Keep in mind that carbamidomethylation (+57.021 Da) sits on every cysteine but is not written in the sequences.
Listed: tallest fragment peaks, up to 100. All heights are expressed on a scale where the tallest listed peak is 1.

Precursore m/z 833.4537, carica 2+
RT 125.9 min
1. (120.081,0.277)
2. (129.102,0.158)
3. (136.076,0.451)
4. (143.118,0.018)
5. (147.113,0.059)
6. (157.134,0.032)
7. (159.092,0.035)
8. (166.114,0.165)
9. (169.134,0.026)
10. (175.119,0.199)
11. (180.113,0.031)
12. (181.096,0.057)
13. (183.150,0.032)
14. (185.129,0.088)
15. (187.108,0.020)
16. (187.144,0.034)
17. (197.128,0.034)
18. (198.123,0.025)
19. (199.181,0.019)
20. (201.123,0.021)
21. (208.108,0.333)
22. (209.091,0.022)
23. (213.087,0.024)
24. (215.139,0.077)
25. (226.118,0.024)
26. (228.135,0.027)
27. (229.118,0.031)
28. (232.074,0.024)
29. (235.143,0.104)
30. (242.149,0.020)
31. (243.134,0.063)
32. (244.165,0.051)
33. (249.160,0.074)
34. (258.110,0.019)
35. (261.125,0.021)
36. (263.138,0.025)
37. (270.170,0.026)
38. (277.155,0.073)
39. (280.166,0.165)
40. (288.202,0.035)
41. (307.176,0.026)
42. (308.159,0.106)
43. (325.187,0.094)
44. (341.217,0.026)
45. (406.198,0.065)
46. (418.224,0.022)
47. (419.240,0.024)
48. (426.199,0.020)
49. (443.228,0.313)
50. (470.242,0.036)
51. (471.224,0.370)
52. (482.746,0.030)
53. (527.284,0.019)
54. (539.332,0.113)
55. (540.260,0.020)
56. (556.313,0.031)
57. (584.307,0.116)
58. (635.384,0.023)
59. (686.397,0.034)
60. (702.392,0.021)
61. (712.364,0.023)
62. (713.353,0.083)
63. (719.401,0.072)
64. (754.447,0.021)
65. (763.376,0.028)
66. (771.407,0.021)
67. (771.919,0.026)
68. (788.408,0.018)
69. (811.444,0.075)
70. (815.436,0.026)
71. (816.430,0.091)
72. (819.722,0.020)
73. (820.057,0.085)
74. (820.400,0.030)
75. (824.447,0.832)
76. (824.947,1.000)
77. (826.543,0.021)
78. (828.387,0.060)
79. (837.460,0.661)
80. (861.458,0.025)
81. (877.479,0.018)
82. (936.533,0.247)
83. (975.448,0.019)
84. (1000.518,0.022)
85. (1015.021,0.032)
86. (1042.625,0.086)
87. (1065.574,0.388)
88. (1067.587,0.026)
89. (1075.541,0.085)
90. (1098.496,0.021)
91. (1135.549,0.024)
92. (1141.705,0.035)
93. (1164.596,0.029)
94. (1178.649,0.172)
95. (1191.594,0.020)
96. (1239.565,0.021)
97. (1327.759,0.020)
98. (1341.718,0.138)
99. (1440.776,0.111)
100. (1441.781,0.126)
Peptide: QPVYLEVPYFAALR
Reliability: high
Mods: none
Mass error: +0.1 ppm
Backbone bonds with an ion: 8 of 13
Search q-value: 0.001
Protein match: ZU5 domain-containing protein (NEMVEDRAFT_v1g92223, A7RSW5)
Position in protein: 90-103
Measured neutral mass: 1664.893 Da
Ions assigned:
- 120.081: Imm-F
- 136.076: Imm-Y
- 157.134: internal AL-CO
- 169.134: internal PV-CO
- 175.119: y1
- 185.129: internal AL
- 197.128: internal PV
- 198.123: a2
- 201.123: internal EV-CO
- 208.108: b2-H2O
- 209.091: b2-NH3
- 215.139: internal LE-CO
- 226.118: b2
- 229.118: internal EV
- 235.143: internal VY-CO
- 243.134: internal LE
- 249.160: internal YL-CO
- 261.125: internal PY
- 263.138: internal VY
- 277.155: internal YL
- 288.202: y2
- 307.176: b3-H2O
- 308.159: b3-NH3
- 325.187: b3
- 406.198: internal YLE
- 419.240: y7²⁺
- 470.242: b4-H2O
- 471.224: b4-NH3
- 584.307: b5-NH3
- 712.364: b6-H2O
- 713.353: b6-NH3
- 811.444: b7-H2O
- 824.447: precursor-H2O²⁺
- 824.947: precursor-NH3²⁺
- 837.460: y7
- 936.533: y8
- 1065.574: y9
- 1178.649: y10
- 1341.718: y11
- 1440.776: y12
- 1441.781: y12 M+1

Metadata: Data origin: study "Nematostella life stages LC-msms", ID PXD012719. Material from Nematostella vectensis was analysed. Protease: trypsin. Fragmentation was carried out by HCD, with Q Exactive as the instrument.